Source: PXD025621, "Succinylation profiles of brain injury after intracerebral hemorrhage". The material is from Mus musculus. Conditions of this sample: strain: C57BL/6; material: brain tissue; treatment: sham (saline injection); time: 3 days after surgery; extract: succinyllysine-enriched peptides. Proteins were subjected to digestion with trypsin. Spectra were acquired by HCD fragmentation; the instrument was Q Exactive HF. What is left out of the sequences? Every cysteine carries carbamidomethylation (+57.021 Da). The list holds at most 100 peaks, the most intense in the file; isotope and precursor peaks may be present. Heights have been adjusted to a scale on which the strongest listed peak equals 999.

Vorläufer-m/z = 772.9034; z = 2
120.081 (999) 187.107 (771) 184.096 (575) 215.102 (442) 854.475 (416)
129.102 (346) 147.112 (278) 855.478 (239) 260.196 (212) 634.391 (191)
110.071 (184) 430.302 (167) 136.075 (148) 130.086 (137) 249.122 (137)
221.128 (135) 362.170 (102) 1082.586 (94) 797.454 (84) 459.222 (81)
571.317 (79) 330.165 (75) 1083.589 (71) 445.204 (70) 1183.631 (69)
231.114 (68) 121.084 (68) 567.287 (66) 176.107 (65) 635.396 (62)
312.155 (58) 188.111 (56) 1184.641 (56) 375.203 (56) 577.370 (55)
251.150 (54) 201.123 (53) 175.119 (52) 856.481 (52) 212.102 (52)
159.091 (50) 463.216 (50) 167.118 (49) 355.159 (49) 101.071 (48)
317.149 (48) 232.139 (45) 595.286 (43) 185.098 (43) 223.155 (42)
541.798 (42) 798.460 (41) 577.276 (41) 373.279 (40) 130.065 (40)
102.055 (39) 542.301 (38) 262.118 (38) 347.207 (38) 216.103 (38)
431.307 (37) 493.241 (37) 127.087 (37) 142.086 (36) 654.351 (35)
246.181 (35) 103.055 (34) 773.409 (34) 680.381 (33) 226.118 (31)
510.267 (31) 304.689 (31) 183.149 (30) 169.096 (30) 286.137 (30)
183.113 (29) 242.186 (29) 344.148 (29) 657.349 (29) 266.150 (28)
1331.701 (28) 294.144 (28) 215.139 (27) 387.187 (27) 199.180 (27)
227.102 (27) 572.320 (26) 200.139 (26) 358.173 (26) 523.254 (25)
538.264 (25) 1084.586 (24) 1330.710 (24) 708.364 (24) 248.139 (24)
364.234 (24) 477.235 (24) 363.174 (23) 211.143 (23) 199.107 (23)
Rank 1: DVFTK(succ)GYGFGLIK (very strong, 99%)
Elemental formula: C74H109N15O21
Theoretical neutral mass: 1543.7922 Da
Precursor mass error: +0.0 ppm
Intensity explained: 70%
Cleavages seen: 11 of 12
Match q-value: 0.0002
Source protein: Non-selective voltage-gated ion channel VDAC1 (Vdac1, Q60932)
Protein positions: 29-41
Organism: Mus musculus
Measured neutral mass: 1543.792 Da
Residues the ladder does not order: D1-V2
Annotated peaks:
147.112	y1
260.196	y2
373.279	y3
430.302	y4
577.370	y5
634.391	y6
797.454	y7
854.475	y8
1082.586	y9
541.798	y9 2+
1183.631	y10
1330.710	y11
215.102	b2
362.170	b3
463.216	b4
129.102	y1-H2O
130.086	y1-NH3
242.186	y2-H2O
445.204	b4-H2O
187.107	a2
221.128	internal FT-CO
231.114	internal FT-H2O
249.122	internal FT
262.118	internal GFG
286.137	internal K(succ)G
312.155	internal TK(succ)-H2O
330.165	internal TK(succ)
375.203	internal GFGL
387.187	internal TK(succ)G
459.222	internal FTK(succ)-H2O
477.235	internal FTK(succ)
120.081	Imm-F
136.075	Imm-Y
121.084	Imm-F 13C
188.111	a2 13C
216.103	b2 13C
363.174	b3 13C
431.307	y4 13C
542.301	y9 2+ 13C
635.396	y6 13C
798.460	y7 13C
855.478	y8 13C
856.481	y8 13C2
1083.589	y9 13C
1084.586	y9 13C2
1184.641	y10 13C